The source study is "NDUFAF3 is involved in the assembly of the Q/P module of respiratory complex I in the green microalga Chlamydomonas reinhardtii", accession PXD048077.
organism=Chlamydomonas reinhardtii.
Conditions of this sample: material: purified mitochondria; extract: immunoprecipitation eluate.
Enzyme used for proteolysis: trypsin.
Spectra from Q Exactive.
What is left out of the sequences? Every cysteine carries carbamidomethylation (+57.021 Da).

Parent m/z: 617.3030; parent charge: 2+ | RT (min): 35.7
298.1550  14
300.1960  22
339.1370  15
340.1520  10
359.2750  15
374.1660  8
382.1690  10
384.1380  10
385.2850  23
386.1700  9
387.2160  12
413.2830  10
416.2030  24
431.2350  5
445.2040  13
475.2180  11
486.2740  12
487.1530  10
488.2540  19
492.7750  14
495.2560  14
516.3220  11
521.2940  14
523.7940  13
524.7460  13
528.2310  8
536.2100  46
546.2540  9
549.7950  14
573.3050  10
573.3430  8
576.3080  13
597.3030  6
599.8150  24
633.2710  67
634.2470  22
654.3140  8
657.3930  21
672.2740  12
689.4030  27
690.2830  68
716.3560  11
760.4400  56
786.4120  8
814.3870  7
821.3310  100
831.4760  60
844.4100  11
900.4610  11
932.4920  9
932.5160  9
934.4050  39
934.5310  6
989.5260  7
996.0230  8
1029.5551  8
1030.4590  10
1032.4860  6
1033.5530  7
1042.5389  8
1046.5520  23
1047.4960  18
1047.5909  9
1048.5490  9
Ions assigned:
- y5, 536.2100
- y6, 633.2710
- y7, 690.2830
- y8, 821.3310
- y9, 934.4050
- y10, 1047.4960
- b3, 300.1960
- b4, 413.2830
- b10, 1030.4590
Peptide: SVLLMGPN[Deamidated]GCGK
Certainty: highly likely
Elemental formula: C51H88N14O17S2 | Calculated mass: 1232.5893 Da | Share of listed intensity explained: 34% | Backbone bonds with an ion: 7 of 11 | Source protein: ABC transporter domain-containing protein (CHLRE_15g637761v5, A0A2K3CWL4) | Location: 518-529 | Observed mass: 1232.591 Da